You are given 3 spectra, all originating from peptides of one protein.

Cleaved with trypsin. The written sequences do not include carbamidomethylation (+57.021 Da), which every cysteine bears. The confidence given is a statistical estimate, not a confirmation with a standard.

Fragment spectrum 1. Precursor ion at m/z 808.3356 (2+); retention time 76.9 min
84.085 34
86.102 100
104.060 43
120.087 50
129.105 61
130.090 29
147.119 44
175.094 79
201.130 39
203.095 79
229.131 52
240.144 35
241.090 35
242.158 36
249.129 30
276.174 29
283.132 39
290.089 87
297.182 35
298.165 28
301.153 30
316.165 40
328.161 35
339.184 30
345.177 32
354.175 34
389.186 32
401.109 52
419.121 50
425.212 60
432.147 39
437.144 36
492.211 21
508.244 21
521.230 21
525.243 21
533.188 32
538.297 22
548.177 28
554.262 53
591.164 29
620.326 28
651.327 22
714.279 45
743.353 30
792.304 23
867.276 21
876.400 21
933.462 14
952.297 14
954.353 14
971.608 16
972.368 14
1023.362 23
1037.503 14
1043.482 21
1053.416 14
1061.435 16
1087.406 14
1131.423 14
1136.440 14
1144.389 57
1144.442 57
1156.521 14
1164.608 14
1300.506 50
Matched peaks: y3 425.212; y4 554.262; y5 714.279; y7 972.368; y8 1087.406; y9 1144.442; y11 1300.506; b3 316.165; y1-NH3 130.090; y7-H2O 954.353; b3-H2O 298.165; a2 175.094; EEC-H2O internal 401.109; EEC internal 419.121; CEF internal 437.144
Proposed peptide: MAIGVGDEECEFMK
Confidence: high, 99%

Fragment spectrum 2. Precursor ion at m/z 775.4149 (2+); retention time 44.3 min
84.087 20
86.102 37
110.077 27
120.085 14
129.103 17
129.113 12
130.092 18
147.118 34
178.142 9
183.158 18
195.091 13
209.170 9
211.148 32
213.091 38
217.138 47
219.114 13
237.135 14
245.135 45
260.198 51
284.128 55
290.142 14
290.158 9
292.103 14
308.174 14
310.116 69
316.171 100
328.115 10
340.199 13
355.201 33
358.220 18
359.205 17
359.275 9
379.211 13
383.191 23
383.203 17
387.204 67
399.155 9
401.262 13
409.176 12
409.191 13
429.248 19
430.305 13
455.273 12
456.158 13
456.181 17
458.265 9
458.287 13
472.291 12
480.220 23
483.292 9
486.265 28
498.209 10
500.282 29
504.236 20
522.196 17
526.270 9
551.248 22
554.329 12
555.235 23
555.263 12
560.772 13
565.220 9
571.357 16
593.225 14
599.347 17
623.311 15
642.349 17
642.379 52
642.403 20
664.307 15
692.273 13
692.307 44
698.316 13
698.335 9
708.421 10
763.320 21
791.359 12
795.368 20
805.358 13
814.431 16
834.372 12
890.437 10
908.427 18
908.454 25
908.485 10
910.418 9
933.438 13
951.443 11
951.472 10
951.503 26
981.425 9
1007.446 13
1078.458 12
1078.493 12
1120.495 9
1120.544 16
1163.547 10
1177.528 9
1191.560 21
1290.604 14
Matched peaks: y1 147.118; y2 260.198; y3 359.275; y4 430.305; y6 642.379; y7²⁺ 379.211; y8 814.431; y9 951.503; b2 211.148; b3 358.220; b4 429.248; b5 500.282; b6 599.347; b9 908.454; b11 1120.544; b11²⁺ 560.772; b12 1191.560; b13 1290.604; y1-H2O 129.103; b3-H2O 340.199; b9-H2O 890.437; a5 472.291; a6 571.357; PDA internal 284.128; AVH internal 308.174; HGD internal 310.116; PFA internal 316.171; DPD internal 328.115; PDAV internal 383.191; PFAA internal 387.204; DPDA internal 399.155; PFAAV internal 486.265
Proposed peptide: LPFAAVHGDPDAVIK
Confidence: high, 99%

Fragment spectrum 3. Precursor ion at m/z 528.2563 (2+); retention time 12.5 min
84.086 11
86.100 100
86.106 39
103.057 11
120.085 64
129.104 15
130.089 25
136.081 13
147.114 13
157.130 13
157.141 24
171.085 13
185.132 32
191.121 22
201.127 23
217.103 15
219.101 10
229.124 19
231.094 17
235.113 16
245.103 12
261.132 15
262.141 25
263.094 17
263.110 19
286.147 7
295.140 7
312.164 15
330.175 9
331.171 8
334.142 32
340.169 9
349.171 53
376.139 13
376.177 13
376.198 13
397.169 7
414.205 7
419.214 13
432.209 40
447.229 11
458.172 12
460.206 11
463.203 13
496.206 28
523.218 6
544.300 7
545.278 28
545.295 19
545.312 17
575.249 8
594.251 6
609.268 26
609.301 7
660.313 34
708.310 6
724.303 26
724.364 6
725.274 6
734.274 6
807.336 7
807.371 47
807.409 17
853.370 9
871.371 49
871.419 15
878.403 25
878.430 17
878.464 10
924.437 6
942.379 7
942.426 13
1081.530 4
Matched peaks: y1 147.114; y2 262.141; y3 349.171; y4 496.206; y5 609.301; y6 724.303; y7 871.371; y8 942.426; b2 185.132; b4 447.229; y1-H2O 129.104; y1-NH3 130.089; y3-H2O 331.171; y4-CH4SO 432.209; y5-CH4SO 545.295; y6-CH4SO 660.313; y7-H2O 853.370; y8-CH4SO 878.430; y8-H2O 924.437; y8-NH3²⁺ 463.203; a2 157.130; AFD internal 334.142; FDLM[Oxidation] internal 523.218
Proposed peptide: IAFDLM[Oxidation]SDK
Confidence: high, 99%

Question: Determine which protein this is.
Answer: Malate:quinone oxidoreductase (mqo, O24913, Helicobacter pylori).

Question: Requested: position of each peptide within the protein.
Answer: MAIGVGDEECEFMK (99-112), LPFAAVHGDPDAVIK (267-281), IAFDLMSDK (322-330).

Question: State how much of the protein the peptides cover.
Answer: 8% (38 of 450 residues).